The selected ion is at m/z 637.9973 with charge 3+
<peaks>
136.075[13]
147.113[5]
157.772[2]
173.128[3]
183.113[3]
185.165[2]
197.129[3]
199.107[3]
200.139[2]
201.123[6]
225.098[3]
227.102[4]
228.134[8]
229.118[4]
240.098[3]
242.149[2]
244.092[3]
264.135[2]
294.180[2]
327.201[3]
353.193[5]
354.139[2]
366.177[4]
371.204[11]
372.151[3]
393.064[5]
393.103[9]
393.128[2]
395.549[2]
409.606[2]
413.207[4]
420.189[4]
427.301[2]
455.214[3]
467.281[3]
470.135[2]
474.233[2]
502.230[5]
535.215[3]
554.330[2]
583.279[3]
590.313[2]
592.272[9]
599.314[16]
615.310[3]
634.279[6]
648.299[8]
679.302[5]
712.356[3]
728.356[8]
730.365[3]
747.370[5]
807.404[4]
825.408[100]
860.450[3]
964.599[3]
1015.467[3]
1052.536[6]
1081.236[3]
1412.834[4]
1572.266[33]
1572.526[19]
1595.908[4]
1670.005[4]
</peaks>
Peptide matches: {"IDQQYVLNIPEVEHSK": "99%"}
Theoretical neutral mass: 1910.9738 Da
Precursor error: -1.9 ppm
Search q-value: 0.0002
Protein match: Caprin-1 (G4VEP8)
Organism: Schistosoma mansoni
Neutral mass: 1910.970 Da
Interpreted peaks: 136.075 (immonium Y), 147.113 (y_1), 199.107 (int PE-CO), 200.139 (int LN-CO), 201.123 (a_2), 225.098 (int HS), 227.102 (int PE), 228.134 (int LN), 229.118 (b_2), 244.092 (int DQ), 327.201 (int VLN), 353.193 (y_3-H2O), 354.139 (int EHS), 366.177 (int VEH), 371.204 (y_3), 372.151 (int DQQ), 413.207 (y_7++), 420.189 (int QQY), 455.214 (int PEVE), 535.215 (int DQQY), 592.272 (int PEVEH), 599.314 (y_5), 648.299 (b_5), 679.302 (int PEVEHS), 728.356 (y_6), 747.370 (b_6), 807.404 (y_7-H2O), 825.408 (y_7), 860.450 (b_7), 1052.536 (y_9)

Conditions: Material from Schistosoma mansoni was analysed. Recorded for this sample: material: esophageal fragment of adult worm; time: adult, 45 days after mouse infection. The digestion used trypsin. The instrument used was Q Exactive HF.